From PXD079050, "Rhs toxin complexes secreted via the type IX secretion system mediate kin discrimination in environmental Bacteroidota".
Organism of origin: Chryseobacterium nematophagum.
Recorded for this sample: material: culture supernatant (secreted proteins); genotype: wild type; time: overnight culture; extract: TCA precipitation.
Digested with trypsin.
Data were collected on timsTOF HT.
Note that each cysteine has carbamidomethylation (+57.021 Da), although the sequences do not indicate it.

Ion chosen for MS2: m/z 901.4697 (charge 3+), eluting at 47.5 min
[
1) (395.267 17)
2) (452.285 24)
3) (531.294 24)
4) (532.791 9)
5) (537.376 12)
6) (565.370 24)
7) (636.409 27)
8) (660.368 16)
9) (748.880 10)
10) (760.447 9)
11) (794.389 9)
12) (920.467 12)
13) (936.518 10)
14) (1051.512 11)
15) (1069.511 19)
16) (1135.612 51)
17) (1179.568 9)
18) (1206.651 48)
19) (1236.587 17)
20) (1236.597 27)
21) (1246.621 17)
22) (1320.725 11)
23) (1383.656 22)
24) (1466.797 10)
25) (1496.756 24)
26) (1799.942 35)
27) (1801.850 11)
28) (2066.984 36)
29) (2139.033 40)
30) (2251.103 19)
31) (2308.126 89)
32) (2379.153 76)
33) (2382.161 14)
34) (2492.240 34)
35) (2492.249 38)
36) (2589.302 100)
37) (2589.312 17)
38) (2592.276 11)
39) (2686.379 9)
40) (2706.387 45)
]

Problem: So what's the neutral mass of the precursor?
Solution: Using (m/z − 1.00728) × 3, the mass is 2701.387 Da.

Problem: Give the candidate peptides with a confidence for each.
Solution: IPIAGIAGDQQAALFGQMCTKPGMVK - very strong, 99%

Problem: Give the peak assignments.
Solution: 395.267 b4, 452.285 b5, 531.294 y5, 537.376 a6, 565.370 b6, 636.409 b7, 748.880 y13 2+, 760.447 y7, 920.467 y8, 936.518 b10, 1051.512 y9, 1069.511 y20 2+, 1135.612 b12, 1179.568 y10, 1206.651 b13, 1236.587 y11, 1246.621 y24 2+, 1383.656 y12, 1466.797 b15, 1496.756 y13, 2066.984 y19, 2251.103 y21, 2308.126 y22, 2379.153 y23, 2492.249 y24, 2589.302 y25

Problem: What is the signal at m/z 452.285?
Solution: It is b5 at m/z 452.285: the first 5 residues (IPIAG), charge 1+.

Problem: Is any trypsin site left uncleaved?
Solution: Zero.

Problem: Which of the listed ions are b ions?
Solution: b4, b5, b6, b7, b10, b12, b13 and b15.